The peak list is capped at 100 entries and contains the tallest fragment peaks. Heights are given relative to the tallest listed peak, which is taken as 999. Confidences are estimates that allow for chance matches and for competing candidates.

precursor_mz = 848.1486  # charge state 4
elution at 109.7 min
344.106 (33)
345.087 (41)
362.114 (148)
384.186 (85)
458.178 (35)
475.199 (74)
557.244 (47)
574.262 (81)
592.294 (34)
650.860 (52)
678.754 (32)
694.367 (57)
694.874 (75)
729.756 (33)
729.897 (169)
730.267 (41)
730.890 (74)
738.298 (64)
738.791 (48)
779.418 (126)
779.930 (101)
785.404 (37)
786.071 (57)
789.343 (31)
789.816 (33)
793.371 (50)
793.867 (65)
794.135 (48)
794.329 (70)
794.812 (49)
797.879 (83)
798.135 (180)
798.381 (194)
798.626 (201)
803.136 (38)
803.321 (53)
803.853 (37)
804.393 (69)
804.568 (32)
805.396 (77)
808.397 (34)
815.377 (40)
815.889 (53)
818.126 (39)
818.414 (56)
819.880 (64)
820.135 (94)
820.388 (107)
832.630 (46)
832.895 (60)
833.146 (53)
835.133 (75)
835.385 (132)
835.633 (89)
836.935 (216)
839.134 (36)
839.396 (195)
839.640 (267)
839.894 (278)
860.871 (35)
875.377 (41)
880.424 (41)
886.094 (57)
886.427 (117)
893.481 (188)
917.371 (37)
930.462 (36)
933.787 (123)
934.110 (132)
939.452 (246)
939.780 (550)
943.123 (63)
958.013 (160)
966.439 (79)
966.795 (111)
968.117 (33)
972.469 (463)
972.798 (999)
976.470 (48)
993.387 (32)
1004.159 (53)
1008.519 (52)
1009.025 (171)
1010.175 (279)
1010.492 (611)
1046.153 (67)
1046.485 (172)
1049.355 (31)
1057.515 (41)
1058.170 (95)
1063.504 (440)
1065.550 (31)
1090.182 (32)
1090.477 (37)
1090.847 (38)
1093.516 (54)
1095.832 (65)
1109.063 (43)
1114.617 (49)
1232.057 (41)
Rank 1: NSC[Carbamidomethyl]IVC[Carbamidomethyl]NMGHSNTEIDVASLRTPELTWER
Posterior probability: 0.99
Not ruled out: none in contention
Molecular formula: C140H225N43O49S3
Monoisotopic mass: 3388.5598 Da
Error: +1.6 ppm
Explained intensity: 53%
From protein: Putative adenosylhomocysteinase 3 (Ahcyl2, Q68FL4)
Location: 473-501
Residues whose order the peaks leave open: N1-S2, N7-M8, L20-T22, P23-R29
Assignments: 972.798 y25 3+ 13C; 939.780 y24 3+ 13C; 972.469 y25 3+; 1063.504 y27 3+; 1010.175 y26 3+; 939.452 y24 3+; 836.935 y14 2+; 798.626 y27 4+ 13C3; 798.381 y27 4+ 13C2; 893.481 y15 2+; 798.135 y27 4+ 13C; 729.897 y12 2+; 958.013 y16 2+; 362.114 b3; 779.418 y13 2+; 886.427 y23 3+ 13C; 797.879 y27 4+; 574.262 b5; 694.874 y11 2+ 13C; 475.199 b4; 804.393 y21 3+; 738.298 b13 2+; 694.367 y11 2+; 886.094 y23 3+; 1008.519 y17 2+; 650.860 y10 2+; 557.244 b5-NH3; 1109.063 y19 2+; 345.087 b3-NH3; 785.404 y20 3+; 930.462 y7; 458.178 b4-NH3; 344.106 b3-H2O; 678.754 b12-H2O 2+; 1065.550 y18 2+

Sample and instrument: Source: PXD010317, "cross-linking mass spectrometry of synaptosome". The biological material was derived from Mus musculus. Sample conditions: run type: fraction series; strain: C57BL/6; material: cerebellum; extract: synaptosome fraction; treatment: DSSO cross-linking; fraction: SCX fraction 17. enzyme=trypsin. Fragment spectra were generated by CID and measured on LTQ Orbitrap Elite.